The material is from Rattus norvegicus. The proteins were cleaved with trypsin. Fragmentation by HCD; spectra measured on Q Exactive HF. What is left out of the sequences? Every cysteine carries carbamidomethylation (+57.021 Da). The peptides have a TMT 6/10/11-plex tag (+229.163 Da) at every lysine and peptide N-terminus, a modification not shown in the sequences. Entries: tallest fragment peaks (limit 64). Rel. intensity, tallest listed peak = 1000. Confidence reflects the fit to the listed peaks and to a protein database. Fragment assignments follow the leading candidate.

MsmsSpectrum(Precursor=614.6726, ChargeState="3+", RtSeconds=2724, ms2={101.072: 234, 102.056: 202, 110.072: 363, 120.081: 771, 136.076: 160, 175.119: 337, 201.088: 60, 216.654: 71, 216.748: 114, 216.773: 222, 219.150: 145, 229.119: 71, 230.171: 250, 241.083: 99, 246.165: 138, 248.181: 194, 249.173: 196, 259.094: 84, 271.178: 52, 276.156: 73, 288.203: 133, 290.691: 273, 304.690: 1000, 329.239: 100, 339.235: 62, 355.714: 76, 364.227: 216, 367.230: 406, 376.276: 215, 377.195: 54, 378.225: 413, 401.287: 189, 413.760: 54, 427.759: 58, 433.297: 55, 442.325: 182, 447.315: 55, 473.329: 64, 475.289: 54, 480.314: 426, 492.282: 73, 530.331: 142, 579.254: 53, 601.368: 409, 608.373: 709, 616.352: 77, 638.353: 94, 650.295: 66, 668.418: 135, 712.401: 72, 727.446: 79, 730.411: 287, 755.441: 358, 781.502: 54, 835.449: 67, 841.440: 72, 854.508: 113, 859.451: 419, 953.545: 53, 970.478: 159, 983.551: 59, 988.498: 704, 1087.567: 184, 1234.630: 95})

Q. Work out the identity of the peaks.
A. y1 +R 175.119, y2 +L 288.203, y3 +L 401.287, y4 +E 530.331, y5 +A 601.368, y6 +E 730.411, y7 +E 859.451, y8 +E 988.498, y9 +V 1087.567, y10 +F 1234.630, b1 +H 367.230, b2 +L 480.314, b3 +Q 608.373, b3^2 304.690, b4 +F 755.441, b4^2 378.225, b5 +V 854.508, b5^2 427.759, b6 +E 983.551, b6^2 492.282, y2-NH3 271.178, y6-H2O 712.401, y7-H2O 841.440, y8-H2O 970.478, a1 339.235, a4 727.446, internal-EA 201.088, internal-VE 229.119, internal-EE-H2O 241.083, internal-EE 259.094, Imm-Q 101.072, Imm-E 102.056, Imm-H 110.072, Imm-F 120.081, intact tag 230.171

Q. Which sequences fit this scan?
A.
- HLQFVEEEAELLR (99%)

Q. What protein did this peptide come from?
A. Microtubule crosslinking factor 1 (Mtcl1, A0A8I6AVZ7), residues 629 to 641 (not unique: other genes encoding it, 2).

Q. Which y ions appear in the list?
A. y1, y2, y3, y4, y5, y6, y7, y8, y9 and y10.

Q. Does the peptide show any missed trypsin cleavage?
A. It has none.